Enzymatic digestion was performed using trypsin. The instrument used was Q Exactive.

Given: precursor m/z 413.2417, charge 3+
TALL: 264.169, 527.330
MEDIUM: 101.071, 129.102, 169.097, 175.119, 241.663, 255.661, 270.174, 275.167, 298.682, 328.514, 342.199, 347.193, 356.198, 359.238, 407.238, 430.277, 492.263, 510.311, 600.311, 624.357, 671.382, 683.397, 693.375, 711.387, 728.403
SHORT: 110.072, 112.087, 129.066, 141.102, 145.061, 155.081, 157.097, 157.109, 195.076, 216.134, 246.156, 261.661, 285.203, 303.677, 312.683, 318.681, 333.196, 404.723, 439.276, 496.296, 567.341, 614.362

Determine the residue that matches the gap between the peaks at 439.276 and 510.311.
The two peaks differ by 71.035; this matches alanine (A), residue mass 71.037.

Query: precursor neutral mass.
A neutral mass of 1236.703 Da follows from (m/z − 1.00728) × 3.

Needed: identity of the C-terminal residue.
It is arginine (R).

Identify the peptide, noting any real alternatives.
RKPGAGGSPALAR (prob. 99%)

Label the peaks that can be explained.
175.119: y1, 246.156: y2, 359.238: y3, 430.277: y4, 527.330: y5, 264.169: y5++, 614.362: y6, 671.382: y7, 728.403: y8, 285.203: b2, 439.276: b4, 510.311: b5, 255.661: b5++, 567.341: b6, 624.357: b7, 312.683: b7++, 711.387: b8, 356.198: b8++, 404.723: b9++, 157.109: y1-H2O, 298.682: y6-H2O++, 275.167: b6-H2O++, 303.677: b7-H2O++, 693.375: b8-H2O, 347.193: b8-H2O++, 683.397: a8, 407.238: precursor-H2O+++, 101.071: GA-CO internal, 129.066: GA internal, 141.102: PA-CO internal, 145.061: GS internal, 155.081: PG internal, 169.097: PA internal, 112.087: imm. R-NH3

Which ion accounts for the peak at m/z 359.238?
Peak m/z 359.238 -> y3: the last 3 residues (LAR), charge 1+.

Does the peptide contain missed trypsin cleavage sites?
Uncut after R1; total 1.

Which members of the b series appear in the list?
b2, b4, b5, b6, b7, b8 and b9.